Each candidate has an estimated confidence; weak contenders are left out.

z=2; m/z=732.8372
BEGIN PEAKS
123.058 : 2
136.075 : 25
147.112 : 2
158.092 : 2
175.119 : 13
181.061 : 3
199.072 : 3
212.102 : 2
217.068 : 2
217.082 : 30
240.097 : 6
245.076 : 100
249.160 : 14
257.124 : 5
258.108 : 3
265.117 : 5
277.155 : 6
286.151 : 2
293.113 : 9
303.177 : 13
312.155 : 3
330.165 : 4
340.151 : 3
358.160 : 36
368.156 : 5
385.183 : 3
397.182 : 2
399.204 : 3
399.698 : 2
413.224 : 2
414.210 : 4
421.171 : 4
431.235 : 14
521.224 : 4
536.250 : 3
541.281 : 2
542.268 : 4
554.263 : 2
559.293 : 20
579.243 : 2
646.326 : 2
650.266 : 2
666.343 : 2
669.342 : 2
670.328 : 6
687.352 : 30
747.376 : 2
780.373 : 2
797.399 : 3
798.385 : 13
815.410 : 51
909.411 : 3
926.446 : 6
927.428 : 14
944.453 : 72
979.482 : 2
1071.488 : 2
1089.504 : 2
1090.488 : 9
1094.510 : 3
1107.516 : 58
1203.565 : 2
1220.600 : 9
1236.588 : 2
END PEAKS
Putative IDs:
1. DELYEQQQQQR - firm
Modifications: none
Chemical formula: C60H93N19O24
Theoretical neutral mass: 1463.6641 Da
Mass error: -2.9 ppm
Bonds covered: 9 of 10
Peak labels: imm(Y) 136.075 | y1-NH3 158.092 | y1 175.119 | a2 217.082 | internal EQ-H2O 240.097 | b2 245.076 | internal LY-CO 249.160 | internal QQ 257.124 | internal EQ 258.108 | internal YE-CO 265.117 | internal LY 277.155 | y2-NH3 286.151 | internal YE 293.113 | y2 303.177 | a3 330.165 | b3-H2O 340.151 | b3 358.160 | internal QQQ 385.183 | y6-NH3²⁺ 399.698 | y3-H2O 413.224 | y3-NH3 414.210 | internal YEQ 421.171 | y3 431.235 | b4 521.224 | y4-H2O 541.281 | y4-NH3 542.268 | y8²⁺ 554.263 | y4 559.293 | b5 650.266 | y5-NH3 670.328 | y5 687.352 | y6-NH3 798.385 | y6 815.410 | y7-H2O 926.446 | y7-NH3 927.428 | y7 944.453 | y8-H2O 1089.504 | y8-NH3 1090.488 | y8 1107.516 | y9-NH3 1203.565 | y9 1220.600

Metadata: Sample species: Marchantia polymorpha. Proteolytic enzyme: trypsin. Data were collected with HCD fragmentation on Orbitrap Exploris 480.